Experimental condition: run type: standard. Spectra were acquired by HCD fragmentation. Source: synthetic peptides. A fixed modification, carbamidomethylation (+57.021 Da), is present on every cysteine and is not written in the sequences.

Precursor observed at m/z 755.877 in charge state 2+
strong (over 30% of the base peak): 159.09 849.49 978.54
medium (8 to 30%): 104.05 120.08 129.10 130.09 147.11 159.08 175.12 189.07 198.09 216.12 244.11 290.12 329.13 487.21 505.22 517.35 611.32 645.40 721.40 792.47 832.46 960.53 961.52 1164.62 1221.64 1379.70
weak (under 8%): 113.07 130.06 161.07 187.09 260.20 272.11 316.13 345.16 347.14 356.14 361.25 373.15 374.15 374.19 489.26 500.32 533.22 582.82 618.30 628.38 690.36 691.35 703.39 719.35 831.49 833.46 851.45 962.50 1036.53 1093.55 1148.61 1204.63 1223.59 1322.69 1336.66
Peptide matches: {"MGTGWEGFQRTLK": "high"}
Mods: none
Elemental formula: C67H103N19O19S
Matched intensity: 79%
Cleavages seen: 12 of 12
Observed mass: 1509.739 Da
Residues the ladder does not order: none
Annotation: imm(M) 104.05, imm(F) 120.08, y1-18 129.10, y1-17 130.09, y1 147.11, int GT 159.08, imm(W) 159.09, a2 161.07, b2 189.07, int GW 244.11, y2 260.20, b3-18 272.11, b3 290.12, int WE 316.13, b4-18 329.13, int TGW 345.16, b4 347.14, y3 361.25, int GFQR 489.26, y4-17 500.32, a5 505.22, y4 517.35, b5 533.22, y9^2 582.82, y10^2 611.32, y5-17 628.38, y5 645.40, y12^2 690.36, y6 792.47, y7-18 831.49, y7-17 832.46, y7 849.49, y8-18 960.53, y8-17 961.52, y8 978.54, y9 1164.62, y10 1221.64, y11 1322.69, y12 1379.70